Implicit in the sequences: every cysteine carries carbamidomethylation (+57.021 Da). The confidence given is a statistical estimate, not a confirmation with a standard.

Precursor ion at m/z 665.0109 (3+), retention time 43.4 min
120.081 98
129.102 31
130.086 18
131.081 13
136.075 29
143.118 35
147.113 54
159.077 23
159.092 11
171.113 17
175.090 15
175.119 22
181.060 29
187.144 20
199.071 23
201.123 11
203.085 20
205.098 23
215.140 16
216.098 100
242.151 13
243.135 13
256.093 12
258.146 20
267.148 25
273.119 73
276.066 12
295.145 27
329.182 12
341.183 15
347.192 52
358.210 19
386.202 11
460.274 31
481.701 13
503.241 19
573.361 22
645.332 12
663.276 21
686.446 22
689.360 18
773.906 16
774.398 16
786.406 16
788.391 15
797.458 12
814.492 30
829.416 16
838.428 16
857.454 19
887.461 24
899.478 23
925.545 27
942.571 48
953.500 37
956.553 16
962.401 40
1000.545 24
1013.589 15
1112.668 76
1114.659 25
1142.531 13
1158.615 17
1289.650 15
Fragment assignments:
147.113	y1 +K
857.454	y8
1158.615	y11 +TTV
1289.650	y12 +M
645.332	y12++
773.906	y15++ +SGL
838.428	y16++ +E
205.098	b2 +FG
129.102	y1-H2O
130.086	y1-NH3
258.146	y2-NH3
358.210	y3-H2O
829.416	y16-H2O++
120.081	Imm-F
Peptide: FGIESGLMTTVHATTATQK
Certainty: probable, 90%
Calculated mass: 1991.9986 Da
Precursor mass error: +6.1 ppm
Matched intensity: 23%
Cleavages seen: 7 of 18
Observed mass: 1992.011 Da
Order not shown by the fragments: F1-G2, S5-L7, T9-V11, H12-Q18

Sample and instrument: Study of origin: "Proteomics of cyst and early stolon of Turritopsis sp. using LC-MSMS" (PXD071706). Proteins were digested with trypsin. Data were collected with HCD fragmentation on LTQ Orbitrap.